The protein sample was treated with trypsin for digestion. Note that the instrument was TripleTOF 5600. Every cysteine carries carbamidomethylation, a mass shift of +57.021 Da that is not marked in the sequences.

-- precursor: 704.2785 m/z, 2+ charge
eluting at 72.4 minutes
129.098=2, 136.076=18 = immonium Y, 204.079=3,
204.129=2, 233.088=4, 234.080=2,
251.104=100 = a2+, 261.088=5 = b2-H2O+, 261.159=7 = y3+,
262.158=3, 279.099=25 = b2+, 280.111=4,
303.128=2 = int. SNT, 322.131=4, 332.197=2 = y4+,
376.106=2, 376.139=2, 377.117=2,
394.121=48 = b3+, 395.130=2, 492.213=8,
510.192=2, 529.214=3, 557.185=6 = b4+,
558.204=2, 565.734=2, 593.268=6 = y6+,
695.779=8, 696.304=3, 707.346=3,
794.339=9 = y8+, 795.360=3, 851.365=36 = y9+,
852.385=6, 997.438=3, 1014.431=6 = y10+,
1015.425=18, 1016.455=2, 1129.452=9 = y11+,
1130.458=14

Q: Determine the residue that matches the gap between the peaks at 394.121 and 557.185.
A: The peaks are 163.064 apart, matching tyrosine (Y) with residue mass 163.063.

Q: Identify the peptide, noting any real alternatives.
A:
* DYDYGSNTCAGGK - confident, 99%

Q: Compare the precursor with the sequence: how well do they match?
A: The calculated m/z comes out at 704.2777, for an error of +1.1 ppm.

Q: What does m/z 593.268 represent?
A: m/z 593.268 is due to y6+, that is, the last 6 residues (TCAGGK), charge 1+.

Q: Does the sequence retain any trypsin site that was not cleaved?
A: No.